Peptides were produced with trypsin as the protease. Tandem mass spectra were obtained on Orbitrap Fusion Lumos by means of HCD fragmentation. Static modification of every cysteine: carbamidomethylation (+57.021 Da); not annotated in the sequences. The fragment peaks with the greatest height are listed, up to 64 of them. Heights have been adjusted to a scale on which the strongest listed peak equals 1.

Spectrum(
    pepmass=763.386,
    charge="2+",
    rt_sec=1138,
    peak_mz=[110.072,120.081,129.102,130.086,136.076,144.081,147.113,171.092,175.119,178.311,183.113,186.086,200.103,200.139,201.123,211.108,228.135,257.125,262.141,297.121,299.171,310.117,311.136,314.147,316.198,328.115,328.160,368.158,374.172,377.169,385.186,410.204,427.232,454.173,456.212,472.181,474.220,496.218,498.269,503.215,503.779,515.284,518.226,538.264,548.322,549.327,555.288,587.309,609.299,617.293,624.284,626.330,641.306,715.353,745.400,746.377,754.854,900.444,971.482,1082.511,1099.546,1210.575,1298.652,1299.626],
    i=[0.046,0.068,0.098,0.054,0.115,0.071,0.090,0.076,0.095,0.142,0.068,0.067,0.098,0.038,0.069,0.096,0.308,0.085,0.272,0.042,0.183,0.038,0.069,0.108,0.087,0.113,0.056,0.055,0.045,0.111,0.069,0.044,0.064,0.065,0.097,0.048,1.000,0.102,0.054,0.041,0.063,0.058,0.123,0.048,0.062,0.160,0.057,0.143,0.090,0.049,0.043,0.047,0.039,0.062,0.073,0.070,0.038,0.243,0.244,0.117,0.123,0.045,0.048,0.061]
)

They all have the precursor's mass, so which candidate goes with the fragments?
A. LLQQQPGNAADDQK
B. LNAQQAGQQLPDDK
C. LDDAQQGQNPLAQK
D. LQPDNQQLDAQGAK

B = LNAQQAGQQLPDDK. b and y ions matched: 1 for A, 15 for B, 1 for C and 1 for D.

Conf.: 99%
Fragment annotation:
y1-H2O: 129.102
y1-NH3: 130.086
y1: 147.113
internal NA: 186.086
internal AQ: 200.103
a2: 200.139
b2-NH3: 211.108
b2: 228.135
internal QQ: 257.125
y2: 262.141
b3: 299.171
internal NAQ: 314.147
internal PDD: 328.115
y3: 377.169
internal QQAG: 385.186
b4-NH3: 410.204
b4: 427.232
y4-H2O: 456.212
y4: 474.220
b5-NH3: 538.264
b5: 555.288
y5: 587.309
b6-NH3: 609.299
b6: 626.330
y12-NH3 2+: 641.306
y6: 715.353
y8: 900.444
y9: 971.482
y10-NH3: 1082.511
y10: 1099.546
y11-NH3: 1210.575
y12: 1298.652